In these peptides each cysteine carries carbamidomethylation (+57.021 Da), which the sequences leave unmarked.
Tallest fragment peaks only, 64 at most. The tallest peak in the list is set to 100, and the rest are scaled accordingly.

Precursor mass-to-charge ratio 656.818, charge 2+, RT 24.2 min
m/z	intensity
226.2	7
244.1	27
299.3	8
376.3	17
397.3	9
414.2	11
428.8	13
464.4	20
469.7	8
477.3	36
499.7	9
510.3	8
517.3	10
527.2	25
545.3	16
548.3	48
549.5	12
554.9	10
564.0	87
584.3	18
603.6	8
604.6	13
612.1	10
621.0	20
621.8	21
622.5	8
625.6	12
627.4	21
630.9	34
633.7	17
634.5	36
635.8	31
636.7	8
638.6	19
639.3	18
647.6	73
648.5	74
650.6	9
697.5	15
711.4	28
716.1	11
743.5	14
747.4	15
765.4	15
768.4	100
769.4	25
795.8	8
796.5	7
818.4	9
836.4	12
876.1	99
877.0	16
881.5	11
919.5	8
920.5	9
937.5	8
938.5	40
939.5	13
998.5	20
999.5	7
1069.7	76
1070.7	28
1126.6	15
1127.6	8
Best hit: SVGMGLGYATSNR [confident, 99%]
Modifications: none
Calculated mass: 1311.6241 Da
Explained intensity: 54%
Backbone bonds with an ion: 9 of 12
Peak annotations:
226.2	7	b3-H2O
244.1	27	b3
299.3	8	n/a
376.3	17	y3
397.3	9	n/a
414.2	11	b5-H2O
428.8	13	n/a
464.4	20	n/a
469.7	8	n/a
477.3	36	y4
499.7	9	n/a
510.3	8	n/a
517.3	10	n/a
527.2	25	b6-H2O
545.3	16	b6
548.3	48	y5
549.5	12	y5 isotope
554.9	10	n/a
564.0	87	y11++
584.3	18	b7-H2O
603.6	8	n/a
604.6	13	n/a
612.1	10	n/a
621.0	20	n/a
621.8	21	n/a
622.5	8	n/a
625.6	12	n/a
627.4	21	n/a
630.9	34	n/a
633.7	17	n/a
634.5	36	n/a
635.8	31	n/a
636.7	8	n/a
638.6	19	n/a
639.3	18	n/a
647.6	73	precursor-H2O++
648.5	74	n/a
650.6	9	n/a
697.5	15	n/a
711.4	28	y6
716.1	11	n/a
743.5	14	n/a
747.4	15	b8-H2O
765.4	15	b8
768.4	100	y7
769.4	25	y7 isotope
795.8	8	n/a
796.5	7	n/a
818.4	9	b9-H2O
836.4	12	b9
876.1	99	n/a
877.0	16	n/a
881.5	11	y8
919.5	8	b10-H2O
920.5	9	n/a
937.5	8	b10
938.5	40	y9
939.5	13	y9 isotope
998.5	20	n/a
999.5	7	n/a
1069.7	76	y10
1070.7	28	y10 isotope
1126.6	15	y11
1127.6	8	y11 isotope

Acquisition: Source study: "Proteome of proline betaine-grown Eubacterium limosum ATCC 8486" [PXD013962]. Origin (species): Eubacterium limosum. Conditions of this sample: strain: ATCC 8486; material: cells; medium: defined medium with 50 mM proline betaine; treatment: growth substrate proline betaine. The proteins had been digested by trypsin. What were the spectra measured on? Orbitrap Fusion. Expect fragment mass errors of up to 0.5 m/z.